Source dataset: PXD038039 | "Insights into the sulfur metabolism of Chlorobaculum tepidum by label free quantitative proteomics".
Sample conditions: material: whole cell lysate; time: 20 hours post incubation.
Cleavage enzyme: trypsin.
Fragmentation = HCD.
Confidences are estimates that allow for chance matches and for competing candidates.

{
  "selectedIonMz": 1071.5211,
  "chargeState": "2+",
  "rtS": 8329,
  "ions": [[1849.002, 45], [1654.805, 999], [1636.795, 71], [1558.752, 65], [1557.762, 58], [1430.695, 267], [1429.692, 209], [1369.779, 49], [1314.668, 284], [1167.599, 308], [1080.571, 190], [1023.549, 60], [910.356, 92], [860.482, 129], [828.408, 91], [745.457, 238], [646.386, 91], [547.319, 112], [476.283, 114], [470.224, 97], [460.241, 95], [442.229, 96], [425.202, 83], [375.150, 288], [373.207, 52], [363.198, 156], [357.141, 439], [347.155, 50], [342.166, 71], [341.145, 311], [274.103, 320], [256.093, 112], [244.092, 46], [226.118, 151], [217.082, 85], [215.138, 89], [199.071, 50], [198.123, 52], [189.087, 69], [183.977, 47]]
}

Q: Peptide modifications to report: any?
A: No reportable modification.

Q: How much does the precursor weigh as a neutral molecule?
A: Applying (m/z − 1.00728) × 2 yields 2141.028 Da.

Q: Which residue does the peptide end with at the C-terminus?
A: That is arginine (R).

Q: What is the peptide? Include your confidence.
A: TGDTIPQDFSGYDVVAITSR, 98%

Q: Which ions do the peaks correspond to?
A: 363.198: y3, 476.283: y4, 547.319: y5, 646.386: y6, 745.457: y7, 860.482: y8, 1023.549: y9, 1080.571: y10, 1167.599: y11, 1314.668: y12, 1429.692: y13, 1557.762: y14, 1654.805: y15, 274.103: b3, 375.150: b4, 1636.795: y15-H2O, 256.093: b3-H2O, 357.141: b4-H2O, 470.224: b5-H2O, 347.155: a4, 189.087: int. TS, 198.123: int. PQ-CO, 199.071: int. DT-H2O, 215.138: int. TI, 217.082: int. DT, 226.118: int. PQ, 244.092: int. QD, 341.145: int. PQD, 373.207: int. AITS, 1430.695: y13 isotope, 1558.752: y14 isotope

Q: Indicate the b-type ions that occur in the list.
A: b3 and b4.

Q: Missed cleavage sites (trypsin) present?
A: None.